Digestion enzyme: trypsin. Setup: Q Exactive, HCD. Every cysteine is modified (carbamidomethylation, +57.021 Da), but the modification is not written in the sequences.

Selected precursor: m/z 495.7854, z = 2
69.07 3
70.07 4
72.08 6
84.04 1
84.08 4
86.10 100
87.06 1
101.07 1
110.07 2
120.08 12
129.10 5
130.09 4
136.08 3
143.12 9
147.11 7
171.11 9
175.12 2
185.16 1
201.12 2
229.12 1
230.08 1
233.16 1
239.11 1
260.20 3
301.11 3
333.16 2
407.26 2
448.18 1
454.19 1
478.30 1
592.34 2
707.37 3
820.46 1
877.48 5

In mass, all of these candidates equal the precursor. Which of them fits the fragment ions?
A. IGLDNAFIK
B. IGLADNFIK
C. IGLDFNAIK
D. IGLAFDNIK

Answer: A
b and y ions that find a matching peak: 9 for A, 7 for B, 7 for C and 6 for D.

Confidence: confident
Explained peaks:
- y1, 147.11
- y2, 260.20
- y3, 407.26
- y4, 478.30
- y5, 592.34
- y6, 707.37
- y7, 820.46
- y8, 877.48
- b2, 171.11
- y1-H2O, 129.10
- y1-NH3, 130.09
- a2, 143.12
- internal-LD-CO, 201.12
- internal-LD, 229.12
- internal-DN, 230.08
- internal-DNA, 301.11
- internal-NAF, 333.16
- internal-DNAF, 448.18
- Imm-K-NH3, 84.08
- Imm-L/I, 86.10
- Imm-N, 87.06
- Imm-F, 120.08